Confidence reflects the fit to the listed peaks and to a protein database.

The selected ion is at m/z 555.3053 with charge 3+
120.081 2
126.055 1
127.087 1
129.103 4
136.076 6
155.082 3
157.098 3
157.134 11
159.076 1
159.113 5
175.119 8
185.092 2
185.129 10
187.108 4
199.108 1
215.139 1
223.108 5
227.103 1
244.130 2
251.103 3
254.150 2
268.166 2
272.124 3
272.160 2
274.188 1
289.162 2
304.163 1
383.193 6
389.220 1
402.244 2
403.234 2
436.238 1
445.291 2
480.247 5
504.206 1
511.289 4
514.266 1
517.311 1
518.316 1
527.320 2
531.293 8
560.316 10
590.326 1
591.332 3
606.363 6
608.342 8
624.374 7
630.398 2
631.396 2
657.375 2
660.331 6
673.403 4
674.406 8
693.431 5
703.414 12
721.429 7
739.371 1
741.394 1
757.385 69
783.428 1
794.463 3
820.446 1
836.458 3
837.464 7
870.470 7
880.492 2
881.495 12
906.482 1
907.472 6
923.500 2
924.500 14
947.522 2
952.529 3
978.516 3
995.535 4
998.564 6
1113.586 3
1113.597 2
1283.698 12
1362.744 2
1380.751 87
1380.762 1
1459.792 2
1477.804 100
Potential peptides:
  VSPPGLDKLPEQVER, 0.99
Modifications: none; Matched intensity: 65%; Bonds covered: 12 of 14; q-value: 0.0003; Precursor neutral mass: 1662.894 Da; Residues whose order the peaks leave open: V1-S2, G5-L6
Peak labels: [(127.09, "internal PG-28"), (155.08, "internal PG"), (157.10, "internal SP-28"), (159.11, "a2"), (175.12, "y1"), (185.09, "internal SP"), (187.11, "b2"), (199.11, "internal PE-28"), (227.10, "internal PE"), (244.13, "internal DK"), (268.17, "internal PGL"), (304.16, "y2"), (383.19, "internal PGLD"), (403.23, "y3"), (480.25, "internal PPGLD"), (511.29, "internal PGLDK"), (514.27, "y4-17"), (531.29, "y4"), (608.34, "internal PPGLDK"), (624.37, "internal PGLDKL"), (660.33, "y5"), (739.37, "y6-18"), (757.39, "y6"), (870.47, "y7"), (998.56, "y8"), (1113.59, "y9"), (1283.70, "y11"), (1362.74, "y12-18"), (1380.75, "y12"), (1459.79, "y13-18"), (1477.80, "y13")]

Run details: The sample originates from Enterobacter cloacae. Sample details: strain: ATCC 23355; material: cell lysate; extract: streptavidin enrichment of click-labelled proteins. The protein sample was treated with trypsin for digestion. Spectrometer: Q Exactive Plus. Charge deconvolution was applied to those fragments whose charge was readable.